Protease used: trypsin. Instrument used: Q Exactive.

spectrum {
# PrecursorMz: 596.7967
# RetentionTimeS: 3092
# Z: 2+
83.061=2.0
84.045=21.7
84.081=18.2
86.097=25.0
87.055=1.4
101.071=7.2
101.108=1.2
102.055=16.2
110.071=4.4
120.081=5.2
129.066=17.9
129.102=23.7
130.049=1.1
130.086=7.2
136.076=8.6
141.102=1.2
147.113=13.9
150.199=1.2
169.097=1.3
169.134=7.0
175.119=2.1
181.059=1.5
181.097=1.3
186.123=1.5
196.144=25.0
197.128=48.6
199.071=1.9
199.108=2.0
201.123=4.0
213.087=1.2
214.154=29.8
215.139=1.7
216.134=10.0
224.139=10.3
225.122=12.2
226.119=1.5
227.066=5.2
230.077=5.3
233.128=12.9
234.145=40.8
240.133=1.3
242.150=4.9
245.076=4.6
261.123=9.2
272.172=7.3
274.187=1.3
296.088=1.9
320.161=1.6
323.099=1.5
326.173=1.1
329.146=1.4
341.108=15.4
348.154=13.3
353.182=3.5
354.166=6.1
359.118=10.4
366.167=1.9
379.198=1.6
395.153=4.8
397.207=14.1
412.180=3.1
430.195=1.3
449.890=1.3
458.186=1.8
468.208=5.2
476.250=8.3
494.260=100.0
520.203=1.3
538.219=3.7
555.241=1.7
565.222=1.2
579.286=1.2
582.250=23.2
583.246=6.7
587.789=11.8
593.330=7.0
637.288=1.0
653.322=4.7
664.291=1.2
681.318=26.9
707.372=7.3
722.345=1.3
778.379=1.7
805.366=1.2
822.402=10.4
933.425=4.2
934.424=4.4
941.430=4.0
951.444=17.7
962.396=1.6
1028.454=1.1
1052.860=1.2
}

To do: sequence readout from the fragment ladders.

Precursor: m/z 596.7967; charge: 2+; neutral mass: 1191.579 Da.

The y series goes from the C-terminus, and its starting value is water plus a proton (19.018):
y1 147.113: +128.095 = K
y2 234.145: +87.032 = S
y3 397.207: +163.062 = Y
y4 494.260: +97.053 = P
y5 593.330: +99.070 = V
y6 707.372: +114.042 = N
y7 822.402: +115.030 = D
y8 951.444: +129.042 = E
From: last y ion; to: whole peptide (MH+); difference: 241.14 = a gap that fits L/I + Q (order open)

Reading, N- to C-terminus: <gap 241.14>EDNVPYSK (unresolved stretches are given as masses).

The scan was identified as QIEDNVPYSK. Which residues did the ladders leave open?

QI weighs 241.143, for the gap of 241.14.
The whole peptide comes to 1191.577 Da, against 1191.579 measured.

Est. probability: 99%
Ions assigned: y4 = 494.260, int(VP) = 197.128, y2 = 234.145, a2 = 214.154, b6-H2O = 681.318, L/I immonium = 86.097, y1-H2O = 129.102, b5-H2O = 582.250, E-H2O immonium = 84.045, K-NH3 immonium = 84.081, y8 = 951.444, E immonium = 102.055, int(EDN-H2O) = 341.108, y3 = 397.207, y1 = 147.113, int(PYS) = 348.154, int(PY-CO) = 233.128, b2-NH3 = 225.122, p-H2O²⁺ = 587.789, y7 = 822.402, int(EDN) = 359.118, b2-H2O = 224.139, y2-H2O = 216.134, int(PY) = 261.123, Y immonium = 136.076, y4-H2O = 476.250, y6 = 707.372, y1-NH3 = 130.086, a1 = 101.071, int(VP-CO) = 169.134, y5 = 593.330, b3-NH3 = 354.166, int(DN) = 230.077, int(ED-H2O) = 227.066, b4-H2O = 468.208, b2 = 242.150, int(ED) = 245.076, y8-NH3 = 934.424, y8-H2O = 933.425, b8-H2O = 941.430, b3-H2O = 353.182, int(EDNV) = 458.186, b7-H2O = 778.379, y3-H2O = 379.198, int(DNV) = 329.146, N immonium = 87.055, y7-NH3 = 805.366, K immonium = 101.108